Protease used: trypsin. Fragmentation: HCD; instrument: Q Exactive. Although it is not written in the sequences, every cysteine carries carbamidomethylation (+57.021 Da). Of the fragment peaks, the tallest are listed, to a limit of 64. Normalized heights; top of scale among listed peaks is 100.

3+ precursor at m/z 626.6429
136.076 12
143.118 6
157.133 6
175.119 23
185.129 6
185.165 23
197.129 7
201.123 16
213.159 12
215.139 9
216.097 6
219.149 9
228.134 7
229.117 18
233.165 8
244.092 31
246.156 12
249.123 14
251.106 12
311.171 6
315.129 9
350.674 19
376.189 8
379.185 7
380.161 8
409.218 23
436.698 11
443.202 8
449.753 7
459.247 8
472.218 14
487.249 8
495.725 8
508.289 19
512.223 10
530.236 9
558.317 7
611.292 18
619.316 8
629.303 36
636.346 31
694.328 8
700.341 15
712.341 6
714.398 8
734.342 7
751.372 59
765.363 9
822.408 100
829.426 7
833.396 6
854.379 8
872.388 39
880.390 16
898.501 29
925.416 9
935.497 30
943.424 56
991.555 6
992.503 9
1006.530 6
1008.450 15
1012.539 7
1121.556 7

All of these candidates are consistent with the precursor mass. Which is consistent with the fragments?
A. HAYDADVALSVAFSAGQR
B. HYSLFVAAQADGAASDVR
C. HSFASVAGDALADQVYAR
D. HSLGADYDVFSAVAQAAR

Which one? C, HSFASVAGDALADQVYAR.

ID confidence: 99%
Fragment ions: 175.119 = y1; 246.156 = y2; 409.218 = y3; 508.289 = y4; 636.346 = y5; 751.372 = y6; 376.189 = y6++; 822.408 = y7; 935.497 = y8; 1006.530 = y9; 1121.556 = y10; 443.202 = b4; 530.236 = b5; 629.303 = b6; 700.341 = b7; 350.674 = b7++; 379.185 = b8++; 872.388 = b9; 436.698 = b9++; 943.424 = b10; 472.218 = b10++; 619.316 = y5-NH3; 734.342 = y6-NH3; 459.247 = y8-H2O++; 512.223 = b5-H2O; 611.292 = b6-H2O; 854.379 = b9-H2O; 925.416 = b10-H2O; 157.133 = internal-AL-CO; 185.129 = internal-AL; 216.097 = internal-DQ-CO; 228.134 = internal-QV; 244.092 = internal-DQ; 315.129 = internal-ADQ; 136.076 = immonium Y